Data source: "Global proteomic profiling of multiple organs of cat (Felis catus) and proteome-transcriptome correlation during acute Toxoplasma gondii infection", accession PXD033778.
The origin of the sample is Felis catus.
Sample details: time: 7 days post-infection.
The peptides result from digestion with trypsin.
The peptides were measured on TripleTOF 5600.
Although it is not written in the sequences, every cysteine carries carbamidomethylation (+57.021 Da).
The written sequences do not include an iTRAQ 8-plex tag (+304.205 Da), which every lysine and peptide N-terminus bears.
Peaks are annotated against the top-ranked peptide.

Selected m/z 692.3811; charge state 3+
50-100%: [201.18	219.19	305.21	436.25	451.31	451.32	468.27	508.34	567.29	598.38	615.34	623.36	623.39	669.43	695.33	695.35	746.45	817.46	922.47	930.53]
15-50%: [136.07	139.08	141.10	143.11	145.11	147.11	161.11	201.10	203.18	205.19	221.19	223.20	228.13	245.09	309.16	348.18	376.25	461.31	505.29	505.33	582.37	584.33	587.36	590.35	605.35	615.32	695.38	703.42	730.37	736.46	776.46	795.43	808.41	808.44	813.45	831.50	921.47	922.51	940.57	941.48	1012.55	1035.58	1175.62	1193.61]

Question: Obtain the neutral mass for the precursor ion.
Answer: It comes to 2074.121 Da, via (m/z − 1.00728) × 3.

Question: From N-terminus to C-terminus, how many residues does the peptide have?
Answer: It has 13 residues.

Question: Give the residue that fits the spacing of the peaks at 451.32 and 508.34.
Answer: The gap is 57.02, which matches glycine (G), residue mass 57.02.

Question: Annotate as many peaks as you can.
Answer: 305.21 (cleaved tag), 436.25 (b1+), 451.32 (y1+), 508.34 (y2+), 567.29 (b2+), 605.35 (y3-NH3+), 695.35 (b3+), 808.44 (b4+), 922.47 (b5+), 1035.58 (b6+), 1175.62 (b8-H2O+), 1193.61 (b8+)

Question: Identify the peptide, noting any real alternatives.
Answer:
1. MMQINLTGFLNGK | 99%